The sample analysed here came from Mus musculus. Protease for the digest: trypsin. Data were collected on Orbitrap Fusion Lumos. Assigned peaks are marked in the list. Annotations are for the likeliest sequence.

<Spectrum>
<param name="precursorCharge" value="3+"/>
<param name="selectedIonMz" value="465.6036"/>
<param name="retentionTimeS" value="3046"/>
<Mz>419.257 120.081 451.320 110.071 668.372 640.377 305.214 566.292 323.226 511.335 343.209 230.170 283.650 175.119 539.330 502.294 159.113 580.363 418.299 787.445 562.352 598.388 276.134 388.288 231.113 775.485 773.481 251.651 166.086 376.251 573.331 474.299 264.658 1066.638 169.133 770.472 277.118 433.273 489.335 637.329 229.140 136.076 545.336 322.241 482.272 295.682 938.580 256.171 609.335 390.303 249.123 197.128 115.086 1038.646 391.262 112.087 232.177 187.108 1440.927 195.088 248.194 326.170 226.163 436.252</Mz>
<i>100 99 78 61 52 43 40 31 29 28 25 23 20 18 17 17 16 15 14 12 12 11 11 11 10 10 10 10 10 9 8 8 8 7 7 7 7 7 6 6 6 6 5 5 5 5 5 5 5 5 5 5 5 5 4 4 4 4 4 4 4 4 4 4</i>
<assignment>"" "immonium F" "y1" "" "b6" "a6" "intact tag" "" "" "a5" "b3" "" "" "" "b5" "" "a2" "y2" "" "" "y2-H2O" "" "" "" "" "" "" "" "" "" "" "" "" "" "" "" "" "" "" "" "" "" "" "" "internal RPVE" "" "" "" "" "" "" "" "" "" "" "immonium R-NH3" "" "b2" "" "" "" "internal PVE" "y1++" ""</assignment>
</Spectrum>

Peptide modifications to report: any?
Yes. Modification entry: a TMTpro tag on K9.

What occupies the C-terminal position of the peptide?
Lysine (K).

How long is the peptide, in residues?
Residues: 9.

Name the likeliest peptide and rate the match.
SVRPVEFEK(+304.21)
Reliability: very high, 99%
Could also be: none in contention